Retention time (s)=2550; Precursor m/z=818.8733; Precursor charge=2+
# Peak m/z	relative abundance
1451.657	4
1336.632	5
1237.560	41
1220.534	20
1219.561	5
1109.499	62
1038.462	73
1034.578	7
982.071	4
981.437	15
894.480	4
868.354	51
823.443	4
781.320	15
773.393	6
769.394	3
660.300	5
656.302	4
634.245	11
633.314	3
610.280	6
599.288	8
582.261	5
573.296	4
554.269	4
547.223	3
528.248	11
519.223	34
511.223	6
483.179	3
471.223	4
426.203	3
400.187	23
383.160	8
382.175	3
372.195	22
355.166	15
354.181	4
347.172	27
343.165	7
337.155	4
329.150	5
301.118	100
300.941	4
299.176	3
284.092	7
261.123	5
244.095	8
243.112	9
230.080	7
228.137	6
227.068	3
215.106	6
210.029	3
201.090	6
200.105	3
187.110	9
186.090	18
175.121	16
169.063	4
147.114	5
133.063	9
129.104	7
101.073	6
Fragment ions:
175.121	y1
347.172	y3
519.223	y5
634.245	y6
781.320	y7
868.354	y8
981.437	y9
1038.462	y10
1109.499	y11
1237.560	y12
1336.632	y13
1451.657	y14
186.090	b2
301.118	b3
400.187	b4
528.248	b5
599.288	b6
656.302	b7
769.394	b8
1220.534	y12-17
610.280	y12-18^2
660.300	y13-17^2
169.063	b2-17
284.092	b3-17
382.175	b4-18
383.160	b4-17
511.223	b5-17
582.261	b6-17
372.195	a4
187.110	DV-28 internal
200.105	QA internal
215.106	DV internal
228.137	VQ internal
230.080	ND internal
299.176	VQA internal
329.150	NDV internal
343.165	DVQ internal
101.073	Q immonium
Leading candidate: ANDVQAGLSFDGDGDR, almost certain
PTMs: none
Chemical formula: C66H101N21O28
Error: +11.9 ppm
Intensity explained: 83%
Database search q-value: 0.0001
Order not fixed by the main ion series: A1-N2, G12-D13, G14-D15

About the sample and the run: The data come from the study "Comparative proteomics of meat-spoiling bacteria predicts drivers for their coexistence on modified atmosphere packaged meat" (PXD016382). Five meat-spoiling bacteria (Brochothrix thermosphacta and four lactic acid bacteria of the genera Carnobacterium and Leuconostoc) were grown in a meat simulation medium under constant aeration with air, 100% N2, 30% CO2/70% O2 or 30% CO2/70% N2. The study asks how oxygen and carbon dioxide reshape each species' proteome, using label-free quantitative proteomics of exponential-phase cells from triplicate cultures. The digestion used trypsin. Setup: Q Exactive HF-X, HCD.